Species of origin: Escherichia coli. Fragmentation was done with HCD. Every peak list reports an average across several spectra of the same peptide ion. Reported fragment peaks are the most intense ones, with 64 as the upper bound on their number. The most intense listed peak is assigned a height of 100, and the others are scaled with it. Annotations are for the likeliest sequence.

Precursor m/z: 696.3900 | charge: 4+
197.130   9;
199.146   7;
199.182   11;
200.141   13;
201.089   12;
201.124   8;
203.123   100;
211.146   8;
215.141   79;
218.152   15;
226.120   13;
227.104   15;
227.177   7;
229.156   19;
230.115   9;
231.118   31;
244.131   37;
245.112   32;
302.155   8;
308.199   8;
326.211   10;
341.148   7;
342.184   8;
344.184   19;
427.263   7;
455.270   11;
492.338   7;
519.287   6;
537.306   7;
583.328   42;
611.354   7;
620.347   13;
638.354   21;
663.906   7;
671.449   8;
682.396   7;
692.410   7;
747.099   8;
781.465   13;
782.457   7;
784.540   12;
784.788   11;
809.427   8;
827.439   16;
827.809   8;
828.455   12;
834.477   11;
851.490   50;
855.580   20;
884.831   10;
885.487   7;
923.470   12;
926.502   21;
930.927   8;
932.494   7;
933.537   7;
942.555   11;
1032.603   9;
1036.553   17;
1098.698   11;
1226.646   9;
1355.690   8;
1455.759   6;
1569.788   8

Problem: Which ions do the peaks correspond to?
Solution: 200.141 is y2-H2O, 201.124 is y2-NH3, 203.123 is a2, 218.152 is y2, 231.118 is b2, 302.155 is b3, 344.184 is internal ELT, 492.338 is y9++, 663.906 is y12++, 671.449 is y6, 747.099 is y20+++, 784.540 is y7, 784.788 is y21+++, 827.809 is y22+++, 851.490 is y23+++, 855.580 is y8, 1098.698 is y10

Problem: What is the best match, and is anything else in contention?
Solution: MVAELTALRDQIDEVDKALLNLLAK (99%)

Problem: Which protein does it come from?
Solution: T-protein (tyrA, P07023), residues 1 to 25.

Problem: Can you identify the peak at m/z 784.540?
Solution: m/z 784.540: y7, the last 7 residues (LLNLLAK), charge 1+.